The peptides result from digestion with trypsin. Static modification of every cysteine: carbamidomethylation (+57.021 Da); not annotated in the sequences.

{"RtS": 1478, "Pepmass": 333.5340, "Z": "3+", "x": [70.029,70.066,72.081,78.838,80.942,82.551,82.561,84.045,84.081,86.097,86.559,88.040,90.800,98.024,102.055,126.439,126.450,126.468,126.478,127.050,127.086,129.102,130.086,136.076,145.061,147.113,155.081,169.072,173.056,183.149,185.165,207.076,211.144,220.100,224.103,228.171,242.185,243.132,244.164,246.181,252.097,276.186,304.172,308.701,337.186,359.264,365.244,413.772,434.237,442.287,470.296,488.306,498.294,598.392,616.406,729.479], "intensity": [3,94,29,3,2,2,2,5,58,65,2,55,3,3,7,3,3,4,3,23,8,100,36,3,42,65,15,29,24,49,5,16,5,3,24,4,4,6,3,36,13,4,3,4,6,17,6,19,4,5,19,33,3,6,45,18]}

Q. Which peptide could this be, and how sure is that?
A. {"DGPIKELVK": 0.99}

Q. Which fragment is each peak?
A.
147.113  y1
246.181  y2
359.264  y3
488.306  y4
616.406  y5
308.701  y5++
729.479  y6
365.244  y6++
413.772  y7++
276.186  y7+++
442.287  y8++
173.056  b2
129.102  y1-H2O
130.086  y1-NH3
228.171  y2-H2O
470.296  y4-H2O
598.392  y5-H2O
252.097  b3-H2O
88.040  a1
145.061  a2
127.086  internal-GP-CO
155.081  internal-GP
183.149  internal-PI-CO
211.144  internal-PI
242.185  internal-IK
243.132  internal-EL
70.066  immonium P
72.081  immonium V
84.045  immonium E-H2O
84.081  immonium K-NH3
86.097  immonium L/I
102.055  immonium E